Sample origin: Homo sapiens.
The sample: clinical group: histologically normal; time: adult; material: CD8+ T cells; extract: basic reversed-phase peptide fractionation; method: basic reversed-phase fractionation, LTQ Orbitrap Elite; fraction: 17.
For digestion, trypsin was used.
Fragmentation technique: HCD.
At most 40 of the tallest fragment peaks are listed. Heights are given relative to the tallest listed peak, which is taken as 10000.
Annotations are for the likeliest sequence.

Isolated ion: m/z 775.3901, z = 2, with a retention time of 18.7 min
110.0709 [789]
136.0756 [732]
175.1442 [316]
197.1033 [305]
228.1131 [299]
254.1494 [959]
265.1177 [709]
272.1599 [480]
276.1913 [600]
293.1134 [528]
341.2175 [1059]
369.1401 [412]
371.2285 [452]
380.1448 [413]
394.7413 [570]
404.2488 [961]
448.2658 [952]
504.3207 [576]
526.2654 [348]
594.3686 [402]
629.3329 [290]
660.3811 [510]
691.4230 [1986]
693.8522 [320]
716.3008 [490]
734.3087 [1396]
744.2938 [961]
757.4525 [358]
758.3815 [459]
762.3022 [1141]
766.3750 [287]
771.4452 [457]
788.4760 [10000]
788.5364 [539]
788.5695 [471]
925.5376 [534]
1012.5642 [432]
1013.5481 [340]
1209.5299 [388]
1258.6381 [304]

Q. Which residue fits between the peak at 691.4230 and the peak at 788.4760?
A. Subtraction gives 97.0530, which matches the residue mass of proline (P) (97.0528).

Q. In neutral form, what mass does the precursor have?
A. Neutral mass: 1548.766 Da; formula: (m/z − 1.00728) × 2.

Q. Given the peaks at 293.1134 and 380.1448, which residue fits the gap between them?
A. The difference is 87.0314, which corresponds to serine (S), residue mass 87.0320.

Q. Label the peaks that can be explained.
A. 341.2175: y(3); 594.3686: y(5); 691.4230: y(6); 788.4760: y(7); 394.7413: y(7)(2+); 925.5376: y(8); 1012.5642: y(9); 629.3329: y(12)(2+); 693.8522: y(13)(2+); 293.1134: b(2); 380.1448: b(3); 762.3022: b(7); 771.4452: y(7)-17; 744.2938: b(7)-18; 265.1177: a(2); 734.3087: a(7); 766.3750: p-18(2+); 448.2658: internal PPPR; 110.0709: immonium H; 136.0756: immonium Y

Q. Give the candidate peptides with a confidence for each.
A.
* YESSASHPPPRPPK	very strong, 99%

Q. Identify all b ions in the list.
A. b2, b3 and b7.

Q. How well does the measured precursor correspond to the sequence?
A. Theoretical m/z = 775.3915, thus error = -1.8 ppm.

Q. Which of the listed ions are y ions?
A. y3, y5, y6, y7, y8, y9, y12 and y13.

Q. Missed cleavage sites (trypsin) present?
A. None were missed.